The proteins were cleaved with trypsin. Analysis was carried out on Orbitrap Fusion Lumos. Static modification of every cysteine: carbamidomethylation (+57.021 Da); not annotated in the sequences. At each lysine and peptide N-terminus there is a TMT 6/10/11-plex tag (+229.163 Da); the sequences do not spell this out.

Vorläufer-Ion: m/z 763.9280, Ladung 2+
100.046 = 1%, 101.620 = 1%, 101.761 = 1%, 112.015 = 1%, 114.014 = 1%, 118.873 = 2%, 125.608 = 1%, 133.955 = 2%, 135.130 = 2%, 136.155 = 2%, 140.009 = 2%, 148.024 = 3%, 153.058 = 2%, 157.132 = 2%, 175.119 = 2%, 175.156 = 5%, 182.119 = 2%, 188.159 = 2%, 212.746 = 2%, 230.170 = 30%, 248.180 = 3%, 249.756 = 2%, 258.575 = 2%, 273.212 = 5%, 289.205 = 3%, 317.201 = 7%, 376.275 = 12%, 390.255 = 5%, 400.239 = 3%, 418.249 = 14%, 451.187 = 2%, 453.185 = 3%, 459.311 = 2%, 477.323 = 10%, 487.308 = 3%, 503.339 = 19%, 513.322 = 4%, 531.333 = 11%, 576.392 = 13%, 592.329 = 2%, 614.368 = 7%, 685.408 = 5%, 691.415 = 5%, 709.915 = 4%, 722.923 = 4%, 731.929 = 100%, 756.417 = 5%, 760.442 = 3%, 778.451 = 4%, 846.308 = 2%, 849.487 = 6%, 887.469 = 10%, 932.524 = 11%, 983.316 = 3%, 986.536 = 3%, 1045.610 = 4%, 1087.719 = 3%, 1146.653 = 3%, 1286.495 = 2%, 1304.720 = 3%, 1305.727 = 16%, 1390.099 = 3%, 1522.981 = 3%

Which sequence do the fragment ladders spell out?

Precursor (2+) at m/z 763.9280: neutral mass 1525.841 Da.

From the C-terminus, the y series, with water plus one proton (19.018) as its origin:
y1 376.275: +357.257 = K(+229.16)
y2 477.323: +101.048 = T
y3 576.392: +99.069 = V
y4 691.415: +115.023 = D
y5 778.451: +87.036 = S
y6 849.487: +71.036 = A
MH+ exceeds the last y ion by 677.36, corresponding to a stretch that the mass alone does not identify

b series, read from the N-terminus, starting from a proton (1.007):
b1 317.201: +316.194 = S with the terminal +229.16
b2 418.249: +101.048 = T
b3 531.333: +113.084 = L/I

Between the cleavages of b 531.333 and y 849.487, by the precursor mass: 147.04 = M(+15.99)

Peptide matched to the spectrum: STIM[Oxidation]ASDVTK, computed mass 1525.843 Da. The ladders do not distinguish L from I.

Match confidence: 0.99
Assignments:
m/z 230.17: whole tag
m/z 289.21: a1
m/z 317.20: b1
m/z 376.28: y1
m/z 390.26: a2
m/z 400.24: b2-H2O
m/z 418.25: b2
m/z 459.31: y2-H2O
m/z 477.32: y2
m/z 503.34: a3
m/z 513.32: b3-H2O
m/z 531.33: b3
m/z 576.39: y3
m/z 614.37: b4-CH4SO
m/z 685.41: b5-CH4SO
m/z 691.42: y4
m/z 731.93: parent-CH4SO^2
m/z 760.44: y5-H2O
m/z 778.45: y5
m/z 849.49: y6
m/z 887.47: b7-CH4SO
m/z 932.52: y7-CH4SO
m/z 986.54: b8-CH4SO
m/z 1045.61: y8-CH4SO
m/z 1146.65: y9-CH4SO